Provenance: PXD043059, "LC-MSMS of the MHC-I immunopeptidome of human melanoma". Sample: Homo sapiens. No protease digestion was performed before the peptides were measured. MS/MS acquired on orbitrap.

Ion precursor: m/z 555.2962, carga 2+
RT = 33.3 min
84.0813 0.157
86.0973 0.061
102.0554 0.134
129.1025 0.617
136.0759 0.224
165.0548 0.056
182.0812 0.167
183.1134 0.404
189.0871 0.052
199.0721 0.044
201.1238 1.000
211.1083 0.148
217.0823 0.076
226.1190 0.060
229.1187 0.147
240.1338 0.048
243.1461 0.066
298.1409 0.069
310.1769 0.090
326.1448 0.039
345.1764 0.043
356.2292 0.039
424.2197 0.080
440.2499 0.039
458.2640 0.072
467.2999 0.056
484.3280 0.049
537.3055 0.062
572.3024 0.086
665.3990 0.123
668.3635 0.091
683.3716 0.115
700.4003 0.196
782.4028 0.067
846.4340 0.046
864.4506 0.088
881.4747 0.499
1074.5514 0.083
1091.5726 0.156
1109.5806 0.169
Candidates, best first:
#1 EVSEKLNKY [almost certain, 99%]
Calculated monoisotopic mass: 1108.5764 Da
Precursor mass error: +1.3 ppm
Matched intensity: 66%
Backbone bonds with an ion: 6 of 8
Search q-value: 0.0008
Source protein: E3 ubiquitin-protein ligase UBR5 (UBR5, O95071)
Protein positions: 24-32
Species: Homo sapiens
Explained peaks:
84.0813 0.157 = Imm-K-NH3
86.0973 0.061 = Imm-L/I
102.0554 0.134 = a1
129.1025 0.617 = none
136.0759 0.224 = Imm-Y
165.0548 0.056 = none
182.0812 0.167 = y1
183.1134 0.404 = none
189.0871 0.052 = SE-CO internal
199.0721 0.044 = SE-H2O internal
201.1238 1.000 = a2
211.1083 0.148 = b2-H2O
217.0823 0.076 = SE internal
226.1190 0.060 = none
229.1187 0.147 = b2
240.1338 0.048 = none
243.1461 0.066 = NK internal
298.1409 0.069 = b3-H2O
310.1769 0.090 = y2
326.1448 0.039 = none
345.1764 0.043 = SEK internal
356.2292 0.039 = KLN internal
424.2197 0.080 = y3
440.2499 0.039 = none
458.2640 0.072 = SEKL internal
467.2999 0.056 = none
484.3280 0.049 = KLNK internal
537.3055 0.062 = y4
572.3024 0.086 = none
665.3990 0.123 = y5
668.3635 0.091 = b6-H2O
683.3716 0.115 = none
700.4003 0.196 = none
782.4028 0.067 = b7-H2O
846.4340 0.046 = none
864.4506 0.088 = y7-NH3
881.4747 0.499 = y7
1074.5514 0.083 = none
1091.5726 0.156 = none
1109.5806 0.169 = precursor